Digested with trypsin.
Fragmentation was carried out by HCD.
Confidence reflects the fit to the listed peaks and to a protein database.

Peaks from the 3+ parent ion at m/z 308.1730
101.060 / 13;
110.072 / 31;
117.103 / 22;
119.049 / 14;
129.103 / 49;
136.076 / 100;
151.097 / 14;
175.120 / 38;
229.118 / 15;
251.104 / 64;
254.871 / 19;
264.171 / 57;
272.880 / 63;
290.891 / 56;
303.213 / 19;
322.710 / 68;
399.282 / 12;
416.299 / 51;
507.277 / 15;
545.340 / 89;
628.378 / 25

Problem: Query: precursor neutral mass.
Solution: In daltons, 921.497, from (m/z − 1.00728) × 3.

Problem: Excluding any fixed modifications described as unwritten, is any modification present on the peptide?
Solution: No.

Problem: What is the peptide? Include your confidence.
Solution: {"DYVELKR": "high"}

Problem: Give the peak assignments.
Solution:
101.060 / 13 [?];
110.072 / 31 [?];
117.103 / 22 [?];
119.049 / 14 [?];
129.103 / 49 [?];
136.076 / 100 [immonium Y];
151.097 / 14 [?];
175.120 / 38 [y1];
229.118 / 15 [internal-VE];
251.104 / 64 [a2];
254.871 / 19 [?];
264.171 / 57 [y4-H2O 2+];
272.880 / 63 [?];
290.891 / 56 [?];
303.213 / 19 [y2];
322.710 / 68 [y5 2+];
399.282 / 12 [?];
416.299 / 51 [y3];
507.277 / 15 [?];
545.340 / 89 [y4];
628.378 / 25 [?]